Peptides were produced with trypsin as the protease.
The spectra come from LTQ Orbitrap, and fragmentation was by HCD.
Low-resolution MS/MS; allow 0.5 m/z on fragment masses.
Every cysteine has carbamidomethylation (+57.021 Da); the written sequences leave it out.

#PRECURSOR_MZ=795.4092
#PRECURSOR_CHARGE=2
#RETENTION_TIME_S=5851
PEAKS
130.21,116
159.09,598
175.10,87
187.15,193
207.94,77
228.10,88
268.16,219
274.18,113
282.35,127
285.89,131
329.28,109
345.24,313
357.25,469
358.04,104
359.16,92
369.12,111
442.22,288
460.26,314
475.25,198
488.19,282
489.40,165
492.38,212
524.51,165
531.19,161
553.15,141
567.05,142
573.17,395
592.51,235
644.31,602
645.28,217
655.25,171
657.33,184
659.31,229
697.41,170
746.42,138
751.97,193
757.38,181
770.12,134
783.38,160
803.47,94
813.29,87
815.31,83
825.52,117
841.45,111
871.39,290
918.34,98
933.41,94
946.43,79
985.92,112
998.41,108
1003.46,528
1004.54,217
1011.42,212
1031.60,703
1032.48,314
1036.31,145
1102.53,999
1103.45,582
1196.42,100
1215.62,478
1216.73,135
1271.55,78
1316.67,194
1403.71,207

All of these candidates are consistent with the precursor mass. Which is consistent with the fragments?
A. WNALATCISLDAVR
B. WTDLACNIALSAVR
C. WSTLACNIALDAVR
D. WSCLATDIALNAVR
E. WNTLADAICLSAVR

C
Ion matches (b and y): 11 for A, 6 for B, 16 for C, 7 for D and 7 for E.

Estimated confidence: high
Identified fragments: {"175.10": "y1", "274.18": "y2 or b2", "345.24": "y3", "357.25": "b3-18", "442.22": "y4-18", "460.26": "y4", "488.19": "b4", "531.19": "a5", "573.17": "y5", "644.31": "y6", "645.28": "y6 M+1", "757.38": "y7", "815.31": "b7-18", "871.39": "y8", "946.43": "b8", "1031.60": "y9", "1032.48": "y9 M+1", "1102.53": "y10", "1103.45": "y10 M+1", "1215.62": "y11", "1216.73": "y11 M+1", "1316.67": "y12", "1403.71": "y13"}